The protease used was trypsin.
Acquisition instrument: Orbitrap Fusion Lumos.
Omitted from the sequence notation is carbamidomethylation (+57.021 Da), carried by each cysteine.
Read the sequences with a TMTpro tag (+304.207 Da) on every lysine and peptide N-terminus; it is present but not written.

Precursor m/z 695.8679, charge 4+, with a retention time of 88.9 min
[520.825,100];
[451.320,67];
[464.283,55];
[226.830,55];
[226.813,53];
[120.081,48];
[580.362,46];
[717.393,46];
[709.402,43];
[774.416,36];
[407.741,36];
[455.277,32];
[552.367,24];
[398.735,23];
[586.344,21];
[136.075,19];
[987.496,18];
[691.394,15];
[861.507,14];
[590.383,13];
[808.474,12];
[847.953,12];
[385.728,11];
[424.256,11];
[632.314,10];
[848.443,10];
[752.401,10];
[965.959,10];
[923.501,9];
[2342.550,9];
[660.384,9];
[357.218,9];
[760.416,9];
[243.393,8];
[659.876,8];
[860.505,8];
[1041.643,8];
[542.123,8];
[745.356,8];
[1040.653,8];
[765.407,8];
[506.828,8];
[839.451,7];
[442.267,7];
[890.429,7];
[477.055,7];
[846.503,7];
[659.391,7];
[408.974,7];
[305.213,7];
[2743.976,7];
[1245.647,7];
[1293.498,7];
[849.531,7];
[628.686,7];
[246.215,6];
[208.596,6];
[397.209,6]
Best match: ALSHTLLMFDNFYDVEEK - firm
Modifications: only the fixed ones | Formula: C115[13C]14H196N24[15N]4O37S | Calculated monoisotopic mass: 2779.4388 Da | Explained intensity: 61% | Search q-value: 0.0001 | Precursor neutral mass: 2779.442 Da | Residues the ladder does not order: A1-H4
Assignments: 520.83 [b7(2+)]; 451.32 [y1]; 464.28 [b6(2+)]; 120.08 [imm(F)]; 580.36 [y2]; 717.39 [b10(2+)]; 709.40 [y3]; 774.42 [b11(2+)]; 407.74 [b5(2+)]; 455.28 [b6-H2O(2+)]; 398.74 [b5-H2O(2+)]; 586.34 [b8(2+)]; 136.08 [imm(Y)]; 691.39 [y3-H2O]; 808.47 [y4]; 847.95 [b12(2+)]; 923.50 [y5]; 660.38 [b9(2+) 13C]; 357.22 [b4(2+)]; 659.88 [b9(2+)]; 765.41 [b11-H2O(2+)]; 305.21 [tag ion]